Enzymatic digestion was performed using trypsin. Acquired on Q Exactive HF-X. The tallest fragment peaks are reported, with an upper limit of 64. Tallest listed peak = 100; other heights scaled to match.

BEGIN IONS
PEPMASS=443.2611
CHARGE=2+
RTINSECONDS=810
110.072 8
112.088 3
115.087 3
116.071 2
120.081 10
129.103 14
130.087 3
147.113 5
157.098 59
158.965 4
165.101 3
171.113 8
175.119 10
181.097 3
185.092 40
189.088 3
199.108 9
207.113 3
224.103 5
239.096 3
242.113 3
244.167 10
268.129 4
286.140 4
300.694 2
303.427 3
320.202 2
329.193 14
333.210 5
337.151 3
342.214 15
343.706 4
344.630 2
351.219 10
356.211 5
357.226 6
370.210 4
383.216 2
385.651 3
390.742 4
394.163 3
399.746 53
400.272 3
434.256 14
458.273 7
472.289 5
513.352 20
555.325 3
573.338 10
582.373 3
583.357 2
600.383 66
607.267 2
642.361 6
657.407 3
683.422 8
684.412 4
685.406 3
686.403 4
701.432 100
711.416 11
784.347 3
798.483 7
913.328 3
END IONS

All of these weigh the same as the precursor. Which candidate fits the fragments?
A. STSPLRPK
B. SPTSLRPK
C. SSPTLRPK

The answer is B. Ion matches (b and y): 9 for A, 14 for B and 8 for C.

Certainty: 0.99
Fragment assignments: 147.11: y1+ +K, 244.17: y2+ +P, 400.27: y3+ +R, 513.35: y4+ +L, 600.38: y5+ +S, 300.69: y5++, 701.43: y6+ +T, 351.22: y6++, 798.48: y7+ +P, 399.75: y7++, 185.09: b2+ +SP, 286.14: b3+ +T, 642.36: b6+ +SLR, 370.21: b7++ +P, 129.10: y1-H2O+, 130.09: y1-NH3+, 582.37: y5-H2O+, 583.36: y5-NH3+, 683.42: y6-H2O+, 684.41: y6-NH3+, 342.21: y6-H2O++, 390.74: y7-H2O++, 268.13: b3-H2O+, 157.10: a2+, 434.26: precursor-H2O++, 171.11: int(PT-CO), 181.10: int(PT-H2O), 189.09: int(TS), 199.11: int(PT), 357.23: int(SLR), 458.27: int(TSLR), 555.33: int(PTSLR), 112.09: imm. R-NH3